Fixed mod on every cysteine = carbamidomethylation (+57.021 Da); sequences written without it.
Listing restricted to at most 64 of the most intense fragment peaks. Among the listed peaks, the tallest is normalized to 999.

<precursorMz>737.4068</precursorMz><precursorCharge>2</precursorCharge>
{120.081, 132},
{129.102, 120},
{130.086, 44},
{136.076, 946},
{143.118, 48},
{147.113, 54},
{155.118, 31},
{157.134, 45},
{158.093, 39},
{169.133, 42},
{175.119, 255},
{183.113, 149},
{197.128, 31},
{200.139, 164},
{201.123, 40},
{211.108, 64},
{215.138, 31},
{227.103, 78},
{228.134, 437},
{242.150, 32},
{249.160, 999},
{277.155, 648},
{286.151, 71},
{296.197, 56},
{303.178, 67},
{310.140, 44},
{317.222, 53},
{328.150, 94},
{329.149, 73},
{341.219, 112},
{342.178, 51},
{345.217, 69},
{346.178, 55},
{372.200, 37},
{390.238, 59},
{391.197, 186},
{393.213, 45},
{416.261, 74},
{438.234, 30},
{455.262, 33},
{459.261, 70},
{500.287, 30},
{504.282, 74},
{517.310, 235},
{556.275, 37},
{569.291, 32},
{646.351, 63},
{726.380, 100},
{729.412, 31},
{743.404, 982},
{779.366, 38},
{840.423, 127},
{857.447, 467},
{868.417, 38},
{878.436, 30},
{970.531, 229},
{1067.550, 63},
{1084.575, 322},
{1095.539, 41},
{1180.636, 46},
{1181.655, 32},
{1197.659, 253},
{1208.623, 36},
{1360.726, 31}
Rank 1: IYLNLNPETLQR [very high, 99%]
Elemental formula: C66H108N18O20 | Monoisotopic mass: 1472.7987 Da | Intensity explained: 83% | Backbone bonds with an ion: 11 of 11 | Organism: Treponema denticola
Peak annotations: 136.076 = Imm-Y | 158.093 = y1-NH3 | 175.119 = y1 | 197.128 = int. TL-H2O | 200.139 = int. LN-CO | 215.138 = int. TL | 227.103 = int. PE | 228.134 = int. LN | 242.150 = int. LQ | 249.160 = a2 | 277.155 = b2 | 286.151 = y2-NH3 | 303.178 = y2 | 310.140 = int. PET-H2O | 328.150 = int. PET | 341.219 = int. LNL | 342.178 = int. NLN | 390.238 = b3 | 391.197 = int. YLN | 416.261 = y3 | 455.262 = int. LNLN | 500.287 = y4-NH3 | 504.282 = b4 | 517.310 = y4 | 569.291 = int. PETLQ | 646.351 = y5 | 726.380 = y6-NH3 | 743.404 = y6 | 840.423 = y7-NH3 | 857.447 = y7 | 970.531 = y8 | 1067.550 = y9-NH3 | 1084.575 = y9 | 1180.636 = y10-NH3 | 1197.659 = y10 | 1360.726 = y11

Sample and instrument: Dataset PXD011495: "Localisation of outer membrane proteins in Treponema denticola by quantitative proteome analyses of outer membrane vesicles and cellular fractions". The sample is from Treponema denticola ATCC 35405. Recorded for this sample: strain: ATCC 35405. Proteins were subjected to digestion with trypsin. Recorded on Q Exactive.